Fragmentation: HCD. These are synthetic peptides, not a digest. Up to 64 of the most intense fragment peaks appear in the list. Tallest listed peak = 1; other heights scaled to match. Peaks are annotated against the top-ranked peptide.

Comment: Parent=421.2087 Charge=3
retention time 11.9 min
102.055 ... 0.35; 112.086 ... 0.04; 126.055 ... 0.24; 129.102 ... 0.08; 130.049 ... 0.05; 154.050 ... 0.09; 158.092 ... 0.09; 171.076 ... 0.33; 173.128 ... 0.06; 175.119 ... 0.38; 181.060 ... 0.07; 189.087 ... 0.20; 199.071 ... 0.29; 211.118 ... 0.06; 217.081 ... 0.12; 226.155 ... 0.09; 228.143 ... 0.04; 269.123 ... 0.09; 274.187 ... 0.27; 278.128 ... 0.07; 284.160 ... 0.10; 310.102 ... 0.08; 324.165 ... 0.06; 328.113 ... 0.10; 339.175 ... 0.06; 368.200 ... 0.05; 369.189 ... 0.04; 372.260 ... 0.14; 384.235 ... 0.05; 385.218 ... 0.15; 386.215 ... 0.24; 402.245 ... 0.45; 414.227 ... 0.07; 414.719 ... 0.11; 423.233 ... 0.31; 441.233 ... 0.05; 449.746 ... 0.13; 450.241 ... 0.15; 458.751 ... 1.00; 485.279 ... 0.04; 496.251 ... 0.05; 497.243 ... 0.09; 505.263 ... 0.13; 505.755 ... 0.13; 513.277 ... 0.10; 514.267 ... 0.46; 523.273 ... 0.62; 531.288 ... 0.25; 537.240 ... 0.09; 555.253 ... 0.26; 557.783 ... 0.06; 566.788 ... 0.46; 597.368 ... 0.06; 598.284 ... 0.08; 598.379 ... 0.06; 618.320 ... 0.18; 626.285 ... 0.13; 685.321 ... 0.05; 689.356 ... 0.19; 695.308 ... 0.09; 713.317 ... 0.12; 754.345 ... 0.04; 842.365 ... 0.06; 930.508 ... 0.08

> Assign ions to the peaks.
m/z 175.119: y1+ +R
m/z 274.187: y2+ +V
m/z 402.245: y3+ +Q
m/z 531.288: y4+ +E
m/z 618.320: y5+ +S
m/z 689.356: y6+ +A
m/z 423.233: y7++ +R
m/z 458.751: y8++ +A
m/z 523.273: y9++ +E
m/z 566.788: y10++ +S
m/z 217.081: b2+ +ES
m/z 158.092: y1-NH3+
m/z 384.235: y3-H2O+
m/z 385.218: y3-NH3+
m/z 513.277: y4-H2O+
m/z 414.227: y7-H2O++
m/z 414.719: y7-NH3++
m/z 449.746: y8-H2O++
m/z 450.241: y8-NH3++
m/z 557.783: y10-H2O++
m/z 199.071: b2-H2O+
m/z 328.113: b3-H2O+
m/z 555.253: b5-H2O+
m/z 278.128: b5-H2O++
m/z 626.285: b6-H2O+
m/z 713.317: b7-H2O+
m/z 842.365: b8-H2O+
m/z 102.055: a1+
m/z 189.087: a2+
m/z 228.143: internal AR
m/z 386.215: internal ARAS
m/z 112.086: immonium R-NH3

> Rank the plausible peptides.
ESEARASEQVR
How sure: secure, 99%
Runners-up: n/a

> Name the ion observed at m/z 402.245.
m/z 402.245 is due to y3+, that is, the last 3 residues (QVR), charge 1+.